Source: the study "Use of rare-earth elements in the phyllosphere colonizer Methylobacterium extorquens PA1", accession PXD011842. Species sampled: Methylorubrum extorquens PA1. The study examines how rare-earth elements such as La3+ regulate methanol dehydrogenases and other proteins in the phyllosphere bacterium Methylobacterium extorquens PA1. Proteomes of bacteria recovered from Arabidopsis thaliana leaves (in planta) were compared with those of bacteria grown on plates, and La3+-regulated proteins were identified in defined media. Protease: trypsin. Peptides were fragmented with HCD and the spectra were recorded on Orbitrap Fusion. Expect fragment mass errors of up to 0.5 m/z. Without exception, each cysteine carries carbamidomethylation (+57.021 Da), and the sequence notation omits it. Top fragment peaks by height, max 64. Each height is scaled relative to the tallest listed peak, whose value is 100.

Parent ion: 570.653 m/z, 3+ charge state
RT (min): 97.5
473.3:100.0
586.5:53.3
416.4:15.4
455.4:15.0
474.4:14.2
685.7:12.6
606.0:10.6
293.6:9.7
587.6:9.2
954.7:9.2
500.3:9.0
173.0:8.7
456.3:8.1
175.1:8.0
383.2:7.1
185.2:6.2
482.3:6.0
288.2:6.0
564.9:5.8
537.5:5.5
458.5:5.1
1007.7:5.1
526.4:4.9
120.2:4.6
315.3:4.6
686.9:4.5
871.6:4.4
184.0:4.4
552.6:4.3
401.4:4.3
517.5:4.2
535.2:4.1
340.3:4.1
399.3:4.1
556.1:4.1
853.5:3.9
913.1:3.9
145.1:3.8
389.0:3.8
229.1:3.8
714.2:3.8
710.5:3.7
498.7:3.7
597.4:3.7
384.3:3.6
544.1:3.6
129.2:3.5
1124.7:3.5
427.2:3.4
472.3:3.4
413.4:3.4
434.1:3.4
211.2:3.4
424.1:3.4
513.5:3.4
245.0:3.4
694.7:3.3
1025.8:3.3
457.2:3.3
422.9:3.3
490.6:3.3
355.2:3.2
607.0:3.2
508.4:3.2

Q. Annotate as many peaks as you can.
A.
173.0: b2
175.1: y1
288.2: y2
293.6: y6^2
399.3: y4-NH3
416.4: y4
455.4: y5-H2O
473.3: y5
474.4: y5 M+1
482.3: b5-H2O
500.3: b5
513.5: b10^2
586.5: y6
587.6: y6 M+1
597.4: b6
606.0: y12^2
685.7: y7
710.5: b7
871.6: y9
954.7: b9
1124.7: b11

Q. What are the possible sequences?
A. ATVDLPLEDAVLGGALR (firm)

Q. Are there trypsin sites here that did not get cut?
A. There are none.

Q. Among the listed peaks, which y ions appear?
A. y1, y2, y4, y5, y6, y7, y9 and y12.

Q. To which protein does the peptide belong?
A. DnaJ domain-containing protein (KEC54_24030, A0A2N9AKA5), residues 228 to 244.